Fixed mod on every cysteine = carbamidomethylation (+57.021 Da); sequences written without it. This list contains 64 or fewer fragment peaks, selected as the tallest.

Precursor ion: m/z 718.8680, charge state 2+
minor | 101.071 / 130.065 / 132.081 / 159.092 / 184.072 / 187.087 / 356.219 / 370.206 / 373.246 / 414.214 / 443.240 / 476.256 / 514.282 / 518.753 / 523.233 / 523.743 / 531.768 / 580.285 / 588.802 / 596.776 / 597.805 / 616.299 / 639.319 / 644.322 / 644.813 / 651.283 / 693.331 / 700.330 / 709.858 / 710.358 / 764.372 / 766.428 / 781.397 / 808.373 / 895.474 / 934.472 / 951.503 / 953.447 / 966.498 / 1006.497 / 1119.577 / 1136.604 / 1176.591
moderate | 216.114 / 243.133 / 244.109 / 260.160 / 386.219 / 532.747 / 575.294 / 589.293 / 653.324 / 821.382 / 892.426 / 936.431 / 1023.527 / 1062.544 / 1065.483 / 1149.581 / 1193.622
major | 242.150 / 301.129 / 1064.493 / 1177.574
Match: GWGLGAEHGAQLQL
Chance of being right: 0.99
Alternatives: none
Mods: none
Chemical formula: C64H97N19O19
Monoisotopic mass: 1435.7208 Da
Backbone bonds with an ion: 11 of 13
Precursor neutral mass: 1435.721 Da
Order taken from the database: G1-W2, G9-A10
Ion assignments: 101.07 = Q immonium | 159.09 = W immonium | 216.11 = a2 | 242.15 = y2-H2O | 243.13 = y2-NH3 | 244.11 = b2 | 260.16 = y2 | 301.13 = b3 | 356.22 = y3-NH3 | 370.21 = int. QLQ | 373.25 = y3 | 386.22 = a4 | 414.21 = b4 | 523.74 = b11-H2O^2 | 532.75 = b11^2 | 580.29 = b12-H2O^2 | 588.80 = y12-NH3^2 | 589.29 = b12^2 | 644.32 = b13-H2O^2 | 644.81 = b13-NH3^2 | 653.32 = b13^2 | 709.86 = p-H2O^2 | 710.36 = p-NH3^2 | 766.43 = y7 | 808.37 = b8 | 895.47 = y8 | 936.43 = b10 | 966.50 = y9 | 1006.50 = y10-NH3 | 1023.53 = y10 | 1064.49 = b11 | 1119.58 = y11-NH3 | 1136.60 = y11 | 1149.58 = a12 | 1176.59 = y12-NH3 | 1177.57 = b12 | 1193.62 = y12

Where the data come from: The sample: run type: standard. Peptides were fragmented with HCD. Sample: chemically synthesised peptides.